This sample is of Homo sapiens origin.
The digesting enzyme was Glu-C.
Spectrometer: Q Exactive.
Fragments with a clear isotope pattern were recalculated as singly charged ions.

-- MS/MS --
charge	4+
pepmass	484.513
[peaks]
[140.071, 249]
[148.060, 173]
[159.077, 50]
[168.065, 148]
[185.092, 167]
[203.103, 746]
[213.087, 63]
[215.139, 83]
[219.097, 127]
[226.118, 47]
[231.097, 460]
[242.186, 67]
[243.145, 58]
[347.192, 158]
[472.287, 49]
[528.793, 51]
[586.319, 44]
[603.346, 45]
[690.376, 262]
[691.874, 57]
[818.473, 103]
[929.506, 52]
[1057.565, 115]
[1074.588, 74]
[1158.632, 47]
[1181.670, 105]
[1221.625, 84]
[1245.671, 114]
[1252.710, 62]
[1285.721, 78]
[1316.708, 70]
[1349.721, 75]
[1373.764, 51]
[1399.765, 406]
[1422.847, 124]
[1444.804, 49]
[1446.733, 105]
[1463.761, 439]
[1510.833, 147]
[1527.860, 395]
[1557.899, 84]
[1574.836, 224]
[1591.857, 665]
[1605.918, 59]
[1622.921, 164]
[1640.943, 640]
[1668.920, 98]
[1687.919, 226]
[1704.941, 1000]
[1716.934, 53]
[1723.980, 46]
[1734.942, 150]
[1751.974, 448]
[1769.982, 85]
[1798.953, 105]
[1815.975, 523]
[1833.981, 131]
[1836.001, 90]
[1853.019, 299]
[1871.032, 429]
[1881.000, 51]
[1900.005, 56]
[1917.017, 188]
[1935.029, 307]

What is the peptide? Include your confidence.
TEIKNKM[+15.9949]QQKSQKKAE
Probability correct: 99%

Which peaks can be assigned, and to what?
  148.060 y1
  203.103 a2
  213.087 b2-H2O
  219.097 y2
  231.097 b2
  242.186 int(IK)
  243.145 int(KN)
  347.192 y3
  472.287 int(KSQK)
  528.793 y9-H2O²⁺
  586.319 b5
  603.346 y5
  690.376 y6
  818.473 y7
  929.506 y8-NH3
  1057.565 y9-NH3
  1074.588 y9
  1181.670 b10-CH4SO
  1221.625 y10
  1245.671 b10
  1285.721 y11-CH4SO
  1349.721 y11
  1399.765 y12-CH4SO
  1446.733 y12-NH3
  1463.761 y12
  1527.860 y13-CH4SO
  1574.836 y13-NH3
  1591.857 y13
  1640.943 y14-CH4SO
  1687.919 y14-NH3
  1704.941 y14
  1716.934 b14
  1723.980 b15-CH4SO
  1769.982 b15-H2O
  1815.975 y15-H2O
  1833.981 y15
  1935.029 precursor

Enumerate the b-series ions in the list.
b2, b5, b10 and b14.

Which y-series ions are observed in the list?
y1, y2, y3, y5, y6, y7, y9, y10, y11, y12, y13, y14 and y15.

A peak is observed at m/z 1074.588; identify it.
Peak m/z 1074.588 -> y9: the last 9 residues (QQKSQKKAE), charge 1+.